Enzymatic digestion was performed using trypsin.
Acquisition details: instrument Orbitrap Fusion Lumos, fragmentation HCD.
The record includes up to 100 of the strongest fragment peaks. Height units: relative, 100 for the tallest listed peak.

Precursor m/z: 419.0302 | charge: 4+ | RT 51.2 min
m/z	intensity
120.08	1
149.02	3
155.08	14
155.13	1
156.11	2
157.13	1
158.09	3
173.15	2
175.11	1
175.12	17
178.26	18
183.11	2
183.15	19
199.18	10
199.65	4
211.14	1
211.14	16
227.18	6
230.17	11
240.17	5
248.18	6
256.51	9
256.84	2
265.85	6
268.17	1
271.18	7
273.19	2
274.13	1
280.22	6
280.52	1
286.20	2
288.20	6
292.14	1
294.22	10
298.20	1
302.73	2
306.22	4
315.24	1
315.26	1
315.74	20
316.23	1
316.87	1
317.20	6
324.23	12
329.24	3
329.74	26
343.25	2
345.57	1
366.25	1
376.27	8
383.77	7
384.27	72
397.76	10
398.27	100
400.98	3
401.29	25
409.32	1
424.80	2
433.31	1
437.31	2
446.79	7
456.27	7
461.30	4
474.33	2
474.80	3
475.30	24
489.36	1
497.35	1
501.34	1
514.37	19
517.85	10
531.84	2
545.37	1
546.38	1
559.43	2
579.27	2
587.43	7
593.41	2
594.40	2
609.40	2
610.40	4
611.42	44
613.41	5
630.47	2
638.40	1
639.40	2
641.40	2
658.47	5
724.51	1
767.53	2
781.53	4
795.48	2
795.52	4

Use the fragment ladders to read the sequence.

Precursor: m/z 419.0302; charge: 4+; neutral mass: 1672.092 Da.

y ions, from the C-terminus, starting at water plus a proton (19.018):
y1 175.12: +156.10 = R
y2 288.20: +113.08 = L/I
y3 401.29: +113.09 = L/I
y4 514.37: +113.08 = L/I
y5 611.42: +97.05 = P
y6 724.51: +113.09 = L/I
y7 781.53: +57.02 = G
End of the y ladder to MH+: 891.57 = unidentified residues

b-ion series, N-terminus onward, starting at 1.007 (a proton):
b1 587.43: +586.42 = K(+229.16) with the terminal +229.16
b2 658.47: +71.04 = A
b3 795.52: +137.05 = H

Given the precursor mass, the b ion at 795.52 and the y ion at 781.53 break bonds that are 97.06 apart: P

Peptide: [TMT6plex]-K[TMT6plex]AHPGLPILIR | calculated mass: 1672.092 Da. Note that the steps do not separate L from I.

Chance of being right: 99%
Matched peaks: internal-PG 155.08; y1-NH3 158.09; y1 175.12; internal-LP-CO 183.15; internal-IL-CO 199.18; internal-LP 211.14; internal-IL 227.18; whole tag 230.17; b3+++ 265.85; internal-PGL 268.17; y2-NH3 271.18; y2 288.20; internal-HPG 292.14; b1++ 294.22; b4+++ 298.20; y5++ 306.22; b5+++ 317.20; internal-LPI 324.23; b2++ 329.74; b3++ 398.27; y3 401.29; internal-LPIL 437.31; b4++ 446.79; b5++ 475.30; y4-NH3 497.35; y4 514.37; b6++ 531.84; a1 559.43; b1 587.43; y5-NH3 594.40; y5 611.42; a2 630.47; b2 658.47; y6 724.51; a3 767.53; y7 781.53; b3 795.52